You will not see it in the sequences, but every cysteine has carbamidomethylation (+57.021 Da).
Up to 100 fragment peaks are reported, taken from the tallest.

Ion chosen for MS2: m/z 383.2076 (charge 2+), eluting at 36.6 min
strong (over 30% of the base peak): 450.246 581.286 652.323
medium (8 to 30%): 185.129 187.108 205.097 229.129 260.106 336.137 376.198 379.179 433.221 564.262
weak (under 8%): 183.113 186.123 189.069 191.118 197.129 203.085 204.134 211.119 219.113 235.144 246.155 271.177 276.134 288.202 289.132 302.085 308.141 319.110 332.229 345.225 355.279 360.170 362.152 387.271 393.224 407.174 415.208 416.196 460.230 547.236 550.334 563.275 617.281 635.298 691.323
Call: IAMGFAR - 0.99
PTMs: none
Molecular formula: C34H56N10O8S
Calculated monoisotopic mass: 764.4003 Da
Intensity explained: 82%
Cleavages seen: 5 of 6
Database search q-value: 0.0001
Protein: Tetratricopeptide repeat protein 29 (LMXM_25_1920, E9AXS4)
Organism: Leishmania mexicana
Residues the ladder does not order: A6-R7
Peak annotations: 185.129 = b2 | 189.069 = int(MG) | 191.118 = int(FA-CO) | 203.085 = int(AM) | 205.097 = int(GF) | 219.113 = int(FA) | 229.129 = y2-NH3 | 246.155 = y2 | 260.106 = int(AMG) | 276.134 = int(GFA) | 336.137 = int(MGF) | 376.198 = y3-NH3 | 393.224 = y3 | 407.174 = int(AMGF) | 433.221 = y4-NH3 | 450.246 = y4 | 564.262 = y5-NH3 | 581.286 = y5 | 635.298 = y6-NH3 | 652.323 = y6

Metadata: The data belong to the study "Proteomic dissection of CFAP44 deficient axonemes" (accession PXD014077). The biological source of the sample is Leishmania mexicana MHOM/GT/2001/U1103. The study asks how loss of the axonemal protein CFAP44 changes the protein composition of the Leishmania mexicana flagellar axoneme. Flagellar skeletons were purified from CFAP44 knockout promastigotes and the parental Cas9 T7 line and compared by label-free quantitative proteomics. Conditions of this sample: strain: MHOM/GT/2001/U1103 Cas9 T7; material: flagellar skeletons (axonemes) of promastigotes; genotype: parental (Cas9 T7); extract: detergent- and salt-insoluble flagellar skeleton fraction. Proteins were subjected to digestion with trypsin. Spectra were recorded on Q Exactive using HCD fragmentation.